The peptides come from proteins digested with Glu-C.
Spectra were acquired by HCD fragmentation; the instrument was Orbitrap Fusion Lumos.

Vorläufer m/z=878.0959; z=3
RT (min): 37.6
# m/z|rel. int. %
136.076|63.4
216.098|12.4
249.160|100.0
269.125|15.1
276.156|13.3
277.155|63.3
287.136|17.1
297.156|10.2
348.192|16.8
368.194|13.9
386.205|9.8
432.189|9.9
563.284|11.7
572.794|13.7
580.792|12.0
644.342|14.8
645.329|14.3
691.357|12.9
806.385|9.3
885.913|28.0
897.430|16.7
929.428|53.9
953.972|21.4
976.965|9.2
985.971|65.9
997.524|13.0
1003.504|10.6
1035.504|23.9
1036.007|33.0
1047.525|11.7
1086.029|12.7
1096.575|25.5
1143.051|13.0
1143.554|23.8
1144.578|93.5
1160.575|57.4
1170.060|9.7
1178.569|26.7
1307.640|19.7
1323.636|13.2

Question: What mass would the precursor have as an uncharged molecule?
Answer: Using (m/z − 1.00728) × 3, the mass is 2631.266 Da.

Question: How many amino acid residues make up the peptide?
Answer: Peptide length = 24 residues.

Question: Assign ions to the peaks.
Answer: 276.16: y2 +KE, 691.36: y5 +RMQ, 806.39: y6 +D, 1047.53: y9 +GIA, 1144.58: y10 +P, 572.79: y10^2+, 1307.64: y11 +Y, 885.91: y16^2+, 929.43: y17^2+ +S, 985.97: y18^2+ +L, 1035.50: y19^2+ +V, 1086.03: y20^2+ +T, 1143.05: y21^2+ +N, 1178.57: y22^2+ +A, 277.16: b2 +LY, 348.19: b3 +A, 563.28: b5 +NT, 386.21: y3-H2O, 897.43: y17-CH4SO^2+, 953.97: y18-CH4SO^2+, 976.97: y18-H2O^2+, 1003.50: y19-CH4SO^2+, 644.34: b6-H2O, 645.33: b6-NH3, 1170.06: b22-H2O^2+, 249.16: a2, 216.10: NT internal, 269.13: ANT-H2O internal, 287.14: ANT internal, 136.08: Imm-Y, 1036.01: y19^2+ 13C, 1143.55: y21^2+ 13C

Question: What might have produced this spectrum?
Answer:
* LYANTVLSGGTTM[Oxidation]YPGIADRMQKE (fairly high, 85%)
* LYANTVLSGGTTMYP[Oxidation]GIADRMQKE (very low, 15%)
Too few site-determining ions to place the modification firmly.

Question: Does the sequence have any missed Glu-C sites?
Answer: No missed cleavages.

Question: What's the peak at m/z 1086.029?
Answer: At m/z 1086.029 the ion is y20^2+, which denotes the last 20 residues (TVLSGGTTMYPGIADRMQKE), charge 2+.